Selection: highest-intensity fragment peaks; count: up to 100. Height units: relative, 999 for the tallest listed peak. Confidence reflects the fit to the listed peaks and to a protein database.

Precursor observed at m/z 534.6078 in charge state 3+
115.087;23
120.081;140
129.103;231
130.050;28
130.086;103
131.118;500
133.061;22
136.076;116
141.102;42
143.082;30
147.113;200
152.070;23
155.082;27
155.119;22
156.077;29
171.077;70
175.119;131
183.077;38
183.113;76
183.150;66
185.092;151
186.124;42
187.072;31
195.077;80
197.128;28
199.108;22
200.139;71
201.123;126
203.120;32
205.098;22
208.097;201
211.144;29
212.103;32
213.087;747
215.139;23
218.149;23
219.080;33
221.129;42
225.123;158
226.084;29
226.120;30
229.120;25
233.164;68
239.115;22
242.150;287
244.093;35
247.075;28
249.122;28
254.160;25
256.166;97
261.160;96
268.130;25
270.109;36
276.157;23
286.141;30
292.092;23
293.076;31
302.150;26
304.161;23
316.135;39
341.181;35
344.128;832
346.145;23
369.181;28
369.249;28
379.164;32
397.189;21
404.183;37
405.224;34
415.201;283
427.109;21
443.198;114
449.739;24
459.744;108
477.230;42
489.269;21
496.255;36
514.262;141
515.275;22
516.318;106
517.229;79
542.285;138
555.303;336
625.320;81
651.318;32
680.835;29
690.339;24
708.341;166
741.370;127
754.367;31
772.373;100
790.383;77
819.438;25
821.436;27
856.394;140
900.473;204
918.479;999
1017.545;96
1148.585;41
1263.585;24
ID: LQPDMVPLGHHTEK
P(correct): 99%
Alternative assignments: none found
Calculated monoisotopic mass: 1600.8032 Da | Error: -1.0 ppm | Intensity explained: 42% | Bonds covered: 10 of 13 | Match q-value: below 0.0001 | Source protein: Polyunsaturated fatty acid lipoxygenase ALOX12 (Alox12, P39655) | Position in protein: 600-613 | Protein's organism: Mus musculus | Observed mass: 1600.802 Da | Order taken from the database: L1-Q2, P3-D4, H11-T12
Assigned peaks: 129.103 y1-H2O+ | 130.086 y1-NH3+ | 147.113 y1+ | 225.123 b2-NH3+ | 242.150 b2+ | 249.122 y4-NH3++ | 276.157 y2+ | 344.128 int. PDM | 346.145 int. DMV | 405.224 int. PLGH | 443.198 int. PDMV | 459.744 y8++ | 496.255 y4-H2O+ | 514.262 y4+ | 542.285 int. PLGHH | 651.318 y5+ | 680.835 y12++ | 690.339 y6-H2O+ | 708.341 y6+ | 821.436 y7+ | 900.473 y8-H2O+ | 918.479 y8+ | 1017.545 y9+ | 1148.585 y10+

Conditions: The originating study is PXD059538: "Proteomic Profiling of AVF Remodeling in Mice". The biological source of the sample is Mus musculus. The sample was digested using trypsin. MS instrument: Q Exactive HF.